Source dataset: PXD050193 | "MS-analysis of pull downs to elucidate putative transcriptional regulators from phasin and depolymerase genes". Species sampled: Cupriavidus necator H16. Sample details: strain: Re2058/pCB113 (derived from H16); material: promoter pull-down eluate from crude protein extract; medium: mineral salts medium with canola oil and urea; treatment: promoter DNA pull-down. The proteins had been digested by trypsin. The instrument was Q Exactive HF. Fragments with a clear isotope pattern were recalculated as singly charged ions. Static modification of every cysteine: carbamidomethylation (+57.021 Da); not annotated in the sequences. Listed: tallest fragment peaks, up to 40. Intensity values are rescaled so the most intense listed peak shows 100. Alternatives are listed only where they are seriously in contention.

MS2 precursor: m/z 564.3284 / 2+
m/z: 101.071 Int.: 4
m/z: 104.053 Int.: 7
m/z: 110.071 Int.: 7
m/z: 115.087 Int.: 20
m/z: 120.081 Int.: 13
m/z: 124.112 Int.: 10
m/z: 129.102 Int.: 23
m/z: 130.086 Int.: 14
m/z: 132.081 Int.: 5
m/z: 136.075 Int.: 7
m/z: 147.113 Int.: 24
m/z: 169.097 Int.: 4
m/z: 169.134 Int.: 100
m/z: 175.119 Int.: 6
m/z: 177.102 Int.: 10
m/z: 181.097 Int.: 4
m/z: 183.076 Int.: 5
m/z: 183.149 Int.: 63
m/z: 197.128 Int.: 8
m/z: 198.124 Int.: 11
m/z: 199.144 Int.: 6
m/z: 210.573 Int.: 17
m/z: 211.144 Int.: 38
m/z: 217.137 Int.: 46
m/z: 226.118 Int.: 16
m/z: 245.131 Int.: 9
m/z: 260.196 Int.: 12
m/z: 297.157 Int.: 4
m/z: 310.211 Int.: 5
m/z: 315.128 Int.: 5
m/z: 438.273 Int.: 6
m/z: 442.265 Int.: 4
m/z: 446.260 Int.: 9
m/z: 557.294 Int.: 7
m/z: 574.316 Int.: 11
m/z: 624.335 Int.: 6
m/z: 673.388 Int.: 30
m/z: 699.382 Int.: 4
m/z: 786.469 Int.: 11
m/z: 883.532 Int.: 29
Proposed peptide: LMPLVQGEIK
Confidence in the match: very strong, 99%
Monoisotopic mass: 1126.6420 Da
Matched intensity: 42%
Backbone bonds with an ion: 7 of 9
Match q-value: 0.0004
Protein's organism: Cupriavidus necator
Precursor neutral mass: 1126.642 Da
Assigned peaks: 147.113 [y1 +K] | 260.196 [y2 +I] | 446.260 [y4 +GE] | 574.316 [y5 +Q] | 673.388 [y6 +V] | 786.469 [y7 +L] | 883.532 [y8 +P] | 442.265 [y8++] | 245.131 [b2 +LM] | 129.102 [y1-H2O] | 130.086 [y1-NH3] | 557.294 [y5-NH3] | 217.137 [a2] | 310.211 [PLV internal] | 315.128 [QGE internal] | 438.273 [PLVQ internal] | 624.335 [PLVQGE internal] | 101.071 [imm Q] | 104.053 [imm M]